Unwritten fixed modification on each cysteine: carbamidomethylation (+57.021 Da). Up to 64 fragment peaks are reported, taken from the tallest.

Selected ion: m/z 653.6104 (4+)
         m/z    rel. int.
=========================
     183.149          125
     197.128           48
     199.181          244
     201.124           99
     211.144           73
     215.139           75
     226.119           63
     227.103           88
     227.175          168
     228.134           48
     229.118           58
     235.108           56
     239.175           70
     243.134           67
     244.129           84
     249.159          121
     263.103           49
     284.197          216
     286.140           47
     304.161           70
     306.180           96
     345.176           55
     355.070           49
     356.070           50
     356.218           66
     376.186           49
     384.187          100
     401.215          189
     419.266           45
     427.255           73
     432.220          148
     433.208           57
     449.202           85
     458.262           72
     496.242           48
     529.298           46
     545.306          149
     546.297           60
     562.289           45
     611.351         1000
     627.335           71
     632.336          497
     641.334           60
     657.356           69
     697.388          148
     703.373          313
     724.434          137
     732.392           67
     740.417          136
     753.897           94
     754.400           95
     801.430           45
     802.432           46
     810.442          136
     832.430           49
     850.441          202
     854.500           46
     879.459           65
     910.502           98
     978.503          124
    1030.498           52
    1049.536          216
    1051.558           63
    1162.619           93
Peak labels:
y_2 +ER: 304.161
y_3 +Q: 432.220
y_4 +L: 545.306
y_5 +S: 632.336
y_6 +A: 703.373
y_7 +F: 850.441
y_8 +Q: 978.503
y_9 +A: 1049.536
y_10 +L: 1162.619
y_13 2+ +TDK: 753.897
y_14 2+ +I: 810.442
b_3 +VAL: 284.197
b_7: 732.392
b_8 +F: 879.459
y_7-H2O: 832.430
y_14-H2O 2+: 801.430
int(GID): 286.140
int(TDK): 345.176
int(IDF): 376.186
int(GIDF): 433.208
int(YGID): 449.202
int(ITDK): 458.262
y_13 2+ isotope: 754.400
Putative peptide: VALYGIDFLITDKLAQFASLQER
Confidence: 99%
Formula: C121H191N29O35; Precursor error: +2.6 ppm; Bond coverage: 14 of 22; From protein: Formate acetyltransferase (pflB, B6EH58); Measured neutral mass: 2610.412 Da
Probably mixed in: IIELAEALDTYIPLPER/3 at m/z 652.70, with b_2 227.175, b_3 356.218, y_3 401.215, y_5 611.351, y_6 724.434, b_7 740.417

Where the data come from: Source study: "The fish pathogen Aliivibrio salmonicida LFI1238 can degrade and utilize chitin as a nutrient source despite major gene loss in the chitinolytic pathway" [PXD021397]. The sample analysed here came from Aliivibrio salmonicida LFI1238. Sample conditions: strain: LFI1238; medium: minimal medium with 1% beta-chitin as sole carbon source; time: mid-exponential phase. Digest: trypsin. The peptide ions were fragmented by HCD; the mass spectrometer was Q Exactive.